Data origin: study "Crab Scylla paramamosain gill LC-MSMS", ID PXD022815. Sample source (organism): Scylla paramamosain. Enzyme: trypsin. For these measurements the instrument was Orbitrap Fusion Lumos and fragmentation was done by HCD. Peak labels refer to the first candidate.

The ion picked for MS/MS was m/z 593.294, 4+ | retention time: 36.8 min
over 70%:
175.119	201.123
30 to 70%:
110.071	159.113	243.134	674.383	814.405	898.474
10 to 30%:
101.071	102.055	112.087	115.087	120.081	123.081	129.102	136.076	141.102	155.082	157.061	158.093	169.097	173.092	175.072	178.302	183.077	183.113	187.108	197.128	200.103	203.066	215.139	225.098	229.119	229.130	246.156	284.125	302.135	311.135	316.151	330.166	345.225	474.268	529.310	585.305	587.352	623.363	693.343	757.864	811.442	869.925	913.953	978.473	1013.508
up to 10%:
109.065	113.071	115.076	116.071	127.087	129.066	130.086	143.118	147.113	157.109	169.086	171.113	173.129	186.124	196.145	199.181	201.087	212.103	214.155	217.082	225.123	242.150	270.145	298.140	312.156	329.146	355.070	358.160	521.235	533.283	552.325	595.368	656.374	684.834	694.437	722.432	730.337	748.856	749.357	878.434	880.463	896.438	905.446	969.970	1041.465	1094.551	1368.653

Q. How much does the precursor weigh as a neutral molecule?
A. Computed: 2369.147 Da. Method: (m/z − 1.00728) × 4.

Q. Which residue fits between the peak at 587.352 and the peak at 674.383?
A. The spacing comes out at 87.031. That corresponds to serine (S), residue mass 87.032.

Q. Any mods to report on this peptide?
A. Negative.

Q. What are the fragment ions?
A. 175.119 y1 | 246.156 y2 | 345.225 y3 | 474.268 y4 | 587.352 y5 | 674.383 y6 | 811.442 y7 | 898.474 y8 | 1013.508 y9 | 585.305 y10(2+) | 693.343 y12(2+) | 757.864 y13(2+) | 814.405 y14(2+) | 878.434 y15(2+) | 913.953 y16(2+) | 978.473 y17(2+) | 187.108 b2 | 302.135 b3 | 157.109 y1-18 | 158.093 y1-17 | 229.130 y2-17 | 656.374 y6-18 | 880.463 y8-18 | 1368.653 y12-17 | 684.834 y12-17(2+) | 748.856 y13-18(2+) | 749.357 y13-17(2+) | 869.925 y15-17(2+) | 905.446 y16-17(2+) | 969.970 y17-17(2+) | 169.097 b2-18 | 284.125 b3-18 | 159.113 a2 | 143.118 internal VA-28 | 171.113 internal VA | 173.092 internal EA-28 | 173.129 internal SI-28 | 175.072 internal SD-28 | 183.077 internal EA-18 | 183.113 internal SI-18 | 200.103 internal AQ | 201.087 internal EA | 201.123 internal SI | 203.066 internal SD | 214.155 internal QL-28 | 215.139 internal LE-28 | 217.082 internal ES | 225.098 internal SH | 225.123 internal LE-18 | 229.119 internal DL | 242.150 internal QL | 243.134 internal LE | 298.140 internal SDL-18 | 311.135 internal EAQ-18 | 312.156 internal LES-18 | 316.151 internal SDL | 329.146 internal EAQ | 330.166 internal LES | 358.160 internal DLE | 101.071 immonium Q | 102.055 immonium E | 110.071 immonium H | 112.087 immonium R-17

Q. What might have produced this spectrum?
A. VSDLEAQLESERDSHSIEVAR [firm]

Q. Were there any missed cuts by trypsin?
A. Missed after R12; count 1.

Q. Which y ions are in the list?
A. y1, y2, y3, y4, y5, y6, y7, y8, y9, y10, y12, y13, y14, y15, y16 and y17.

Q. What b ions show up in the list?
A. b2 and b3.